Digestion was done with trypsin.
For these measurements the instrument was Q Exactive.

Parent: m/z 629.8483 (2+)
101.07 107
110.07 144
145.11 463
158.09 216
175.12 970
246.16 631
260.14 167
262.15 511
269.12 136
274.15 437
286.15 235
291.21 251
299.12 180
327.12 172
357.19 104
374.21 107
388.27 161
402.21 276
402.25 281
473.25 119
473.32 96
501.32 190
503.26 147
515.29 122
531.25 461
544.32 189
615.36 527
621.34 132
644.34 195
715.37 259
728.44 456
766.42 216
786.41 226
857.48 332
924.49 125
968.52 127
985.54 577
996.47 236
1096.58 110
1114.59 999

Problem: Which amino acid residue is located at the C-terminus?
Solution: That is arginine (R).

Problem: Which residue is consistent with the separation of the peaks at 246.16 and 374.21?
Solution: For a gap of 128.05, the match is glutamine (Q), with residue mass 128.06.

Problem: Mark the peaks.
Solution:
y1	175.12
y2	246.16
y3	374.21
y5	544.32
y6	615.36
y7	728.44
y8	857.48
y9	985.54
b1	274.15
b2	402.21
b3	531.25
b4	644.34
b5	715.37
b6	786.41
y1-NH3	158.09
y3-NH3	357.19
y9-NH3	968.52
a3	503.26
precursor-NH3^2+	621.34
imm(Q)	101.07
whole tag	145.11

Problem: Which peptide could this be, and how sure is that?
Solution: [+144.1021]-EQEIAAVQAR
Confidence: very high

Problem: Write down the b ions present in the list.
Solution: b1, b2, b3, b4, b5 and b6.